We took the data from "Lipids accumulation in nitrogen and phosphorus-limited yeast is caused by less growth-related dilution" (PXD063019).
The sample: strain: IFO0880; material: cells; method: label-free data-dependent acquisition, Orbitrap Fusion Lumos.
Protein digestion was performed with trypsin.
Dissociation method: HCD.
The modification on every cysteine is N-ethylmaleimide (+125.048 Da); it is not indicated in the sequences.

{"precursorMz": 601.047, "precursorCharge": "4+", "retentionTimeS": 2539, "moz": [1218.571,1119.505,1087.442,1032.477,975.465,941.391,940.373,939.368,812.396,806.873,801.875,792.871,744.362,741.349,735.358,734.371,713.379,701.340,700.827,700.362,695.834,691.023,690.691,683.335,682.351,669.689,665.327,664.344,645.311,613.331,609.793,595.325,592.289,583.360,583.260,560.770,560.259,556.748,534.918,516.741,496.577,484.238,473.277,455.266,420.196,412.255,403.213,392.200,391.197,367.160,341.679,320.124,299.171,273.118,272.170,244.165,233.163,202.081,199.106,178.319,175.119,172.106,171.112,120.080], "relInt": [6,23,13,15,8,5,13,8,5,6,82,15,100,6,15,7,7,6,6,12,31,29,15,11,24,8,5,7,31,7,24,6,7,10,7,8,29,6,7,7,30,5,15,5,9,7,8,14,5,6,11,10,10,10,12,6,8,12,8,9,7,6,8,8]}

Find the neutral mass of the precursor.
With 1.00728 as the proton mass, (m/z − 1.00728) × 4 = 2400.159 Da.

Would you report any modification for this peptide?
None.

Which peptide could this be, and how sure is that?
QAVLSNSVDPTAVSGPHNSHMPR - 99%

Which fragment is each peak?
744.362 -> y14++, 801.875 -> y15++, 645.311 -> y12++, 695.834 -> y13++, 496.577 -> y14+++, 560.259 -> y10++, 682.351 -> b7-H2O, 609.793 -> y11++, 1119.505 -> y10, 735.358 -> y14-H2O++, 792.871 -> y15-H2O++, 1032.477 -> y9, 700.362 -> b7, 202.081 -> internal SN, 272.170 -> y2, 683.335 -> b7-NH3, 299.171 -> b3, 975.465 -> y8, 171.112 -> internal AV, 403.213 -> y3, 199.106 -> internal PT, 412.255 -> b4, 516.741 -> y9++, 534.918 -> y15+++, 175.119 -> y1, 613.331 -> b6, 741.349 -> y6, 1218.571 -> y11, 172.106 -> a2, 595.325 -> b6-H2O

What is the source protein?
BY PROTMAP: gi|342321557|gb|EGU13490.1| Phophatase 2C family protein [Rhodotorula glutinis ATCC 204091] (FGENESH: predicted gene_8.239, A0A0K3CHU4, Rhodotorula toruloides), residues 795 to 817; the same sequence is also encoded elsewhere (other genes: 2).

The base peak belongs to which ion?
Assignment for m/z 744.362: y14++, i.e. the last 14 residues (PTAVSGPHNSHMPR), charge 2+.

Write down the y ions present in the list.
y1, y2, y3, y6, y8, y9, y10, y11, y12, y13, y14 and y15.